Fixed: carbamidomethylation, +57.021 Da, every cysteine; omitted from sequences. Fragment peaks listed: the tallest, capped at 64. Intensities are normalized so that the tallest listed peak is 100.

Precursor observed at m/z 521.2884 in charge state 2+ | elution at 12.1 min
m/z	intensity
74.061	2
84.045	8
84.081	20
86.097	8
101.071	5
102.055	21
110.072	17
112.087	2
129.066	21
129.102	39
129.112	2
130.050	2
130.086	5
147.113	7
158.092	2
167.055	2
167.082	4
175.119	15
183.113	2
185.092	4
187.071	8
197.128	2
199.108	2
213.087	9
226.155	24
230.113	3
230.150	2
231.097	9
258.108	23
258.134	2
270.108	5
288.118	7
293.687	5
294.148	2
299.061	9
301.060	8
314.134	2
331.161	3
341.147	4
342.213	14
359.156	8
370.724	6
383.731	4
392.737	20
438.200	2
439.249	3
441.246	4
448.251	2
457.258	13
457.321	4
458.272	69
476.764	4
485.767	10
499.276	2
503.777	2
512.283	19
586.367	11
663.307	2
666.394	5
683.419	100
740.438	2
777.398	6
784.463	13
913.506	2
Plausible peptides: {"AGETPKPVSR": "almost certain"}
Modifications: none | Bond coverage: 7 of 9 | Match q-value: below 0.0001 | Neutral mass: 1040.562 Da | Residues whose order the peaks leave open: P7-S9
Fragment annotation:
Imm-T 74.061
Imm-E-H2O 84.045
Imm-K-NH3 84.081
a2+ 101.071
Imm-E 102.055
Imm-R-NH3 112.087
b2+ 129.066
Imm-R 129.112
y1-NH3+ 158.092
y1+ 175.119
GE internal 187.071
PV internal 197.128
TP internal 199.108
ET-H2O internal 213.087
PK internal 226.155
a3+ 230.113
ET internal 231.097
b3+ 258.108
GET-H2O internal 270.108
GET internal 288.118
y5++ 293.687
a4+ 331.161
b4-H2O+ 341.147
y6++ 342.213
b4+ 359.156
y7-H2O++ 383.731
y7++ 392.737
b5-H2O+ 438.200
y4-NH3+ 441.246
y8-H2O++ 448.251
y8++ 457.258
y4+ 458.272
y9-H2O++ 476.764
y9++ 485.767
p-H2O++ 512.283
y5+ 586.367
y6-NH3+ 666.394
y6+ 683.419
y7+ 784.463
y8+ 913.506

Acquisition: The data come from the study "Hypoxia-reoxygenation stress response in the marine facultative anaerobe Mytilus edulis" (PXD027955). The material is from Mytilus edulis. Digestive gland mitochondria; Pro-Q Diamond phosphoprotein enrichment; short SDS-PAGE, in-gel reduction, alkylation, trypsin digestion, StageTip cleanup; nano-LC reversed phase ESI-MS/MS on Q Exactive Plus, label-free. Recorded for this sample: material: digestive gland mitochondria; extract: phosphoprotein enrichment; treatment: hypoxia-reoxygenation (10 min anoxia, 15 min reoxygenation). The peptides come from proteins digested with trypsin.